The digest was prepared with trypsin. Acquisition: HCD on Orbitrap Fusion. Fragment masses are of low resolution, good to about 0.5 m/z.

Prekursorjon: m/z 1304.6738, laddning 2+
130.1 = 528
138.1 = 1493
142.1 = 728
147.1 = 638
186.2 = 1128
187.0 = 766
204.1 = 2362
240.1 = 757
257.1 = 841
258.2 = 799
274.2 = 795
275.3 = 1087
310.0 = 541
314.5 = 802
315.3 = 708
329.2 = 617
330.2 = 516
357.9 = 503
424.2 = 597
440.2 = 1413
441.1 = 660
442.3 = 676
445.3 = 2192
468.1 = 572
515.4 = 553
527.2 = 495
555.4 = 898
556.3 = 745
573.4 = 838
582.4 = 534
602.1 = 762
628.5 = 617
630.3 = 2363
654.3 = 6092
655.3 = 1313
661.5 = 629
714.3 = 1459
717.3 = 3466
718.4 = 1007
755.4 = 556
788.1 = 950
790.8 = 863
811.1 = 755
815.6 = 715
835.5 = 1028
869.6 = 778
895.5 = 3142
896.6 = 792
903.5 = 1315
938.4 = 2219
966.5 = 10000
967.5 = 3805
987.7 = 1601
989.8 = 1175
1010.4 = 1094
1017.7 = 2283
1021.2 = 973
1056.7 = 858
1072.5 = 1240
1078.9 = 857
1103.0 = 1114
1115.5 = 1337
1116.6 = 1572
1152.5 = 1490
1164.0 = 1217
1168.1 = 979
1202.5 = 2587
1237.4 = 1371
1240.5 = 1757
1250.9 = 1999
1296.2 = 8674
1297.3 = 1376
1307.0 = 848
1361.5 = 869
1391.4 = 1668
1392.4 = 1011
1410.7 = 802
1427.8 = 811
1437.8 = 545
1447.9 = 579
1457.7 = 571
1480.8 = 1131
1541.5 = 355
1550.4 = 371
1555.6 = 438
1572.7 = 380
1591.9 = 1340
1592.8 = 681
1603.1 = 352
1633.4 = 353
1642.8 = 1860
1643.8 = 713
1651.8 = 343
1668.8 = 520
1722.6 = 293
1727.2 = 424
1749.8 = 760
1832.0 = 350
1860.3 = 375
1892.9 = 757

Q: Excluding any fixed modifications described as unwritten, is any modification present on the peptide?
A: Yes. Reportable: acetylation on the N-terminus.

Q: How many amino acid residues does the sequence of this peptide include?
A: The peptide has 26 residues.

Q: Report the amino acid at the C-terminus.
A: It is lysine (K).

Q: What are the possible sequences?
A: [Acetyl]-AVARVDGALAPGEGSVVNWSGQGLQK
Estimated confidence: 99%
Lower-ranked matches: n/a

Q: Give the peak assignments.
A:
| m/z | ion |
|---|---|
| 147.1 | y1 |
| 275.3 | y2 |
| 445.3 | y4 |
| 573.4 | y5 |
| 630.3 | y6 |
| 717.3 | y7 |
| 903.5 | y8 |
| 1116.6 | y10 |
| 1642.8 | y16 |
| 440.2 | b4 |
| 654.3 | b6 |
| 895.5 | b9 |
| 966.5 | b10 |
| 1591.9 | b17 |
| 130.1 | y1-NH3 |
| 257.1 | y2-H2O |
| 555.4 | y5-H2O |
| 938.4 | a10 |
| 655.3 | b6 iso1 |
| 718.4 | y7 iso1 |
| 896.6 | b9 iso1 |
| 967.5 | b10 iso1 |
| 1592.8 | b17 iso1 |
| 1643.8 | y16 iso1 |

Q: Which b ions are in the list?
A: b4, b6, b9, b10 and b17.

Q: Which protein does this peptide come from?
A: Centrosomal protein of 97 kDa (Cep97, Q9CZ62), residues 2 to 27.

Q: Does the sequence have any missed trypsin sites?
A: 1, on the C-terminal side of R4.